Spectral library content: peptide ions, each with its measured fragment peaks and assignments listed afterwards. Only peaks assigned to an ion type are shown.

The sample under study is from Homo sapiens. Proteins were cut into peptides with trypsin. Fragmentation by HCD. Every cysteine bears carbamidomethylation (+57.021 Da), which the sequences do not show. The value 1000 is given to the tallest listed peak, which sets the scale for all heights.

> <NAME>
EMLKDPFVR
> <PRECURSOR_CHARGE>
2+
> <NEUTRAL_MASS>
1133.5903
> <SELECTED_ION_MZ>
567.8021
# m/e  RelativeIntensity  label
120.081  73  Imm-F
175.119  148  y1
233.095  194  a2
242.187  92  internal LK
243.078  42  b2-H2O
261.091  231  b2
357.214  41  internal LKD
381.218  82  y6^2
437.760  118  y7^2
503.281  68  y8^2
518.309  1000  y4
558.796  493  p-H2O^2
599.286  176  b5-H2O
617.296  119  b5
633.336  294  y5
761.430  235  y6
874.515  181  y7
//
Probability: 99%

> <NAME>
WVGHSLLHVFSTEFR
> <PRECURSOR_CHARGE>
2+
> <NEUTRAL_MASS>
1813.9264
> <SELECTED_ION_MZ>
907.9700
# m/e  RelativeIntensity  label
120.081  292  Imm-F
167.093  143  internal GH-CO
175.119  245  y1
195.087  125  internal GH
258.161  188  a2
282.119  110  internal GHS
322.187  373  y2
452.238  138  a4
480.234  132  b4
639.306  160  y5
662.339  107  b6-H2O
668.347  119  y11^2
680.346  114  b6
736.885  233  y12^2
765.394  441  y13^2
786.375  498  y6
793.437  218  b7
814.933  148  y14^2
885.446  547  y7
898.971  242  p-H2O^2
899.463  441  p-NH3^2
930.488  132  b8
1022.505  1000  y8
1135.591  508  y9
1248.675  386  y10
1335.702  583  y11
1529.795  235  y13
//
Probability: 99%

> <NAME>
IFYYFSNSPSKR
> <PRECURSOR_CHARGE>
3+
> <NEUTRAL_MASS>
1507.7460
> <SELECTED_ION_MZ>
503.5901
# m/e  RelativeIntensity  label
120.082  1000  Imm-F
136.077  933  Imm-Y
175.120  149  y1
233.167  612  a2
261.162  182  b2
283.146  175  internal FY-CO
299.140  544  internal YY-CO
311.141  169  internal FY
327.136  372  internal YY
487.303  144  y4
574.335  181  y5
688.377  330  y6
775.405  591  y7
922.478  667  y8
1085.540  131  y9
//
Probability: 99%